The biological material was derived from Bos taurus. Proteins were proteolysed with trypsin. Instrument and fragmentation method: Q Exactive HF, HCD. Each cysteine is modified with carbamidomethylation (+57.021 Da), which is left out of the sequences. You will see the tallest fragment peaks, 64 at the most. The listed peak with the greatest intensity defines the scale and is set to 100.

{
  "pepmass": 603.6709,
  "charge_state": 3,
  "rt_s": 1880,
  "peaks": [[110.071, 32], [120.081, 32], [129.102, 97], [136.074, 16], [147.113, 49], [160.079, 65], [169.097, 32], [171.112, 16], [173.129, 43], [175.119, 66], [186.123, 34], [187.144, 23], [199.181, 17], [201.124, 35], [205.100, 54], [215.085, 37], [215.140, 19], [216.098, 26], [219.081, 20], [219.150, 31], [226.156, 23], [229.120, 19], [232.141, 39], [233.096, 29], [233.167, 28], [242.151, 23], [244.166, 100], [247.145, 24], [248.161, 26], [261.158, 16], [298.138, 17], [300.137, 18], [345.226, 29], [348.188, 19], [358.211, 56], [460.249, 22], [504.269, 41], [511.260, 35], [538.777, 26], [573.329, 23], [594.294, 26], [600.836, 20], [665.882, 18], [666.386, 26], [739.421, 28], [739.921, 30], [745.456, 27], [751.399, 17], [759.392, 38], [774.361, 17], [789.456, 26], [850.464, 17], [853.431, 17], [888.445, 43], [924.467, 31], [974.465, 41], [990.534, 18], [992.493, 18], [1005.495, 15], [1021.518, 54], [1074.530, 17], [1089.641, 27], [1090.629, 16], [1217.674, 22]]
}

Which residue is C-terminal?
Lysine, written K.

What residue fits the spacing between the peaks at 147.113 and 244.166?
The two peaks differ by 97.053; this matches proline (P), residue mass 97.053.

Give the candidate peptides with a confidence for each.
MTVFIQTDKPLYKPK
Match confidence: secure
Other candidates: -

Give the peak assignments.
120.081 imm. F, 129.102 y1-H2O, 136.074 imm. Y, 147.113 y1, 205.100 a2, 215.085 b2-H2O, 226.156 y2-H2O, 233.096 b2, 244.166 y2, 600.836 y10-NH3 2+, 665.882 y11 2+, 666.386 y11 2+ isotope, 739.421 y12 2+, 739.921 y12 2+ isotope, 745.456 y6, 1089.641 y9, 1217.674 y10

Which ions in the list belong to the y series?
y1, y2, y6, y9, y10, y11 and y12.

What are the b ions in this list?
b2.

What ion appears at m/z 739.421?
The peak at m/z 739.421 is y12 2+: the last 12 residues (FIQTDKPLYKPK), charge 2+.